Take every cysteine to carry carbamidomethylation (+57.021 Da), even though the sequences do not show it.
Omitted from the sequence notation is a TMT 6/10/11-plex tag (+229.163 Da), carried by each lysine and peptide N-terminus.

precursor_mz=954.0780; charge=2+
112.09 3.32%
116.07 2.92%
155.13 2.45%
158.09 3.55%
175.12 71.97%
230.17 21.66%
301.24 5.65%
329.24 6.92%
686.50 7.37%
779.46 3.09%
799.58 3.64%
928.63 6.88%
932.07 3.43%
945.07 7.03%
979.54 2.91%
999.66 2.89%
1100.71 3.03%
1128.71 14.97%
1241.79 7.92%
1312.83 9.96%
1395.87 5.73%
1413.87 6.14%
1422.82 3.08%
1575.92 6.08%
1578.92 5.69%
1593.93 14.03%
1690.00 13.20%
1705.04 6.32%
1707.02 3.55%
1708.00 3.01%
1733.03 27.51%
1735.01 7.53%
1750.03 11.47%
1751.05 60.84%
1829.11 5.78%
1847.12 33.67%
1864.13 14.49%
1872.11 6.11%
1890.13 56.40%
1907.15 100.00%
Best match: VKLEAEIATYRR
Chance of being right: 0.99
Calculated monoisotopic mass: 1906.1406 Da
Explained intensity: 57%
Cleavages seen: 10 of 11
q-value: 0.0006
Source protein: Keratin, type I cytoskeletal 18 (KRT18, P05783)
Protein's organism: Homo sapiens
Neutral mass: 1906.141 Da
Residues whose order the peaks leave open: Y10-R11
Interpreted peaks:
112.09 3.32% <immonium R-NH3>
116.07 2.92% <?>
155.13 2.45% <?>
158.09 3.55% <y1-NH3>
175.12 71.97% <y1>
230.17 21.66% <tag ion>
301.24 5.65% <a1>
329.24 6.92% <b1>
686.50 7.37% <b2>
779.46 3.09% <y6>
799.58 3.64% <b3>
928.63 6.88% <b4>
932.07 3.43% <?>
945.07 7.03% <p-H2O^2+>
979.54 2.91% <y8>
999.66 2.89% <b5>
1100.71 3.03% <a6>
1128.71 14.97% <b6>
1241.79 7.92% <b7>
1312.83 9.96% <b8>
1395.87 5.73% <b9-H2O>
1413.87 6.14% <b9>
1422.82 3.08% <?>
1575.92 6.08% <?>
1578.92 5.69% <y11>
1593.93 14.03% <?>
1690.00 13.20% <?>
1705.04 6.32% <a11>
1707.02 3.55% <?>
1708.00 3.01% <?>
1733.03 27.51% <b11>
1735.01 7.53% <?>
1750.03 11.47% <?>
1751.05 60.84% <?>
1829.11 5.78% <?>
1847.12 33.67% <?>
1864.13 14.49% <?>
1872.11 6.11% <?>
1890.13 56.40% <?>
1907.15 100.00% <p>

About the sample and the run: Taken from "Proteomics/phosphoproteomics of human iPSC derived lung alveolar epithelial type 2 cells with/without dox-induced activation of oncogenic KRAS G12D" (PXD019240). Sample source (organism): Homo sapiens. Sample conditions: strain: iPSC line with NKX2-1 GFP and SFTPC tdTomato reporters; material: iPSC-derived alveolar epithelial type 2 cells; genotype: doxycycline-inducible KRAS G12D in AAVS1; extract: whole proteome; tmt mix: doxycycline vs vehicle. Digestion was done with trypsin. Instrument = Q Exactive HF-X. Charge deconvolution was applied to those fragments whose charge was readable.